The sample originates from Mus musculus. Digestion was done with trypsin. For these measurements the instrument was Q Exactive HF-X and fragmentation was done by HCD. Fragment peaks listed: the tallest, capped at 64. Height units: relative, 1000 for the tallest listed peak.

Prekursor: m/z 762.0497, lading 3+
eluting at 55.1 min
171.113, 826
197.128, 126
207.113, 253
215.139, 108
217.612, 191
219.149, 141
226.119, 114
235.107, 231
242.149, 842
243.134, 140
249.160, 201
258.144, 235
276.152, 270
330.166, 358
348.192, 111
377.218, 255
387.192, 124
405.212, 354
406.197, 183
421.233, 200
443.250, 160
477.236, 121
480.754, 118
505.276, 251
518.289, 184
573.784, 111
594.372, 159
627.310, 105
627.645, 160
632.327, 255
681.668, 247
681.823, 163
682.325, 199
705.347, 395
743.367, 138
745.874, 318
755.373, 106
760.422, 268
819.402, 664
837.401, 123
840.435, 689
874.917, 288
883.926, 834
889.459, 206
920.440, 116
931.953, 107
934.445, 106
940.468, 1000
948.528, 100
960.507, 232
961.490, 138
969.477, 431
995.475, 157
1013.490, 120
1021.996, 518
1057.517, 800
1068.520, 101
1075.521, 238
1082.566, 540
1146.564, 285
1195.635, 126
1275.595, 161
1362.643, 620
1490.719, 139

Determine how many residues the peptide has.
Residue count: 20.

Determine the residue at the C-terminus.
Lysine, i.e. K.

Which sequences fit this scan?
GIAYIEFKSEADAEKNLEEK (confident)

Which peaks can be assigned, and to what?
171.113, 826 [b2]
197.128, 126 [?]
207.113, 253 [internal-AY-CO]
215.139, 108 [internal-IE-CO]
217.612, 191 [?]
219.149, 141 [?]
226.119, 114 [?]
235.107, 231 [internal-AY]
242.149, 842 [b3]
243.134, 140 [internal-IE]
249.160, 201 [?]
258.144, 235 [y2-H2O]
276.152, 270 [y2]
330.166, 358 [?]
348.192, 111 [internal-IAY]
377.218, 255 [a4]
387.192, 124 [y3-H2O]
405.212, 354 [b4]
406.197, 183 [internal-YIE]
421.233, 200 [?]
443.250, 160 [?]
477.236, 121 [internal-AYIE]
480.754, 118 [y8 2+]
505.276, 251 [b9 2+]
518.289, 184 [b5]
573.784, 111 [y10 2+]
594.372, 159 [?]
627.310, 105 [?]
627.645, 160 [?]
632.327, 255 [y5]
681.668, 247 [y17 3+]
681.823, 163 [y12 2+]
682.325, 199 [y12 2+ iso1]
705.347, 395 [y18 3+]
743.367, 138 [?]
745.874, 318 [y13 2+]
755.373, 106 [?]
760.422, 268 [y6]
819.402, 664 [y14 2+]
837.401, 123 [?]
840.435, 689 [?]
874.917, 288 [b16-H2O 2+]
883.926, 834 [b16 2+]
889.459, 206 [y7]
920.440, 116 [?]
931.953, 107 [b17-NH3 2+]
934.445, 106 [?]
940.468, 1000 [b17 2+]
948.528, 100 [?]
960.507, 232 [y8]
961.490, 138 [?]
969.477, 431 [?]
995.475, 157 [?]
1013.490, 120 [y17-NH3 2+]
1021.996, 518 [y17 2+]
1057.517, 800 [y18 2+]
1068.520, 101 [?]
1075.521, 238 [y9]
1082.566, 540 [?]
1146.564, 285 [y10]
1195.635, 126 [?]
1275.595, 161 [y11]
1362.643, 620 [y12]
1490.719, 139 [y13]